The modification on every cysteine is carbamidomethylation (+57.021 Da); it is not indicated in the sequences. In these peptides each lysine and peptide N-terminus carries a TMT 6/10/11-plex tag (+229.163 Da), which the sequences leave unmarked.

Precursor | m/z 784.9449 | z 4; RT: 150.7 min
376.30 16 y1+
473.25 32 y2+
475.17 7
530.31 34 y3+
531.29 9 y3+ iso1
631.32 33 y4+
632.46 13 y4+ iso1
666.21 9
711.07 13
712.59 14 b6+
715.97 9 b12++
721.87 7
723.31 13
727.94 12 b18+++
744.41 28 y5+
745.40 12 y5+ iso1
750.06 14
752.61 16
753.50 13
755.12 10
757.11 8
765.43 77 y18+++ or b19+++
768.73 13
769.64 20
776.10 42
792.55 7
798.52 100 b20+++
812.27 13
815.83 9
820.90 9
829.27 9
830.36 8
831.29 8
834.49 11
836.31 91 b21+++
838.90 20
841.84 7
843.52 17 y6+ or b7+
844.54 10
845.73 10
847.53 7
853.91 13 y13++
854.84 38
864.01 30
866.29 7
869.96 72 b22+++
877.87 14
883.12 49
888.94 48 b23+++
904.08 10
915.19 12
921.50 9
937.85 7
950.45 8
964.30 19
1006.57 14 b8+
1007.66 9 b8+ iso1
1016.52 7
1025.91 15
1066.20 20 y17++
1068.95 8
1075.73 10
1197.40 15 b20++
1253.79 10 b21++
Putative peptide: AALVAGMYPN[Deamidated]LVHVDRENLVLTGPK
Match probability: 0.60
Alternative assignments: AALVAGMYPNLVHVDREN[Deamidated]LVLTGPK (prob. 0.15)
Observed mass: 3135.750 Da

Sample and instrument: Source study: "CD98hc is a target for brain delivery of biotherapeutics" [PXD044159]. Sample from Homo sapiens. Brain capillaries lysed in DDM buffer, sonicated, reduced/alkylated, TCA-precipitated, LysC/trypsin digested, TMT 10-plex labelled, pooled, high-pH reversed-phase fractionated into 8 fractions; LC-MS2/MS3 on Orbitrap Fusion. The proteins underwent trypsin digestion. Mass spectrometer Orbitrap Fusion, fragmentation CID. MS2 resolution: low (0.5 m/z tolerance).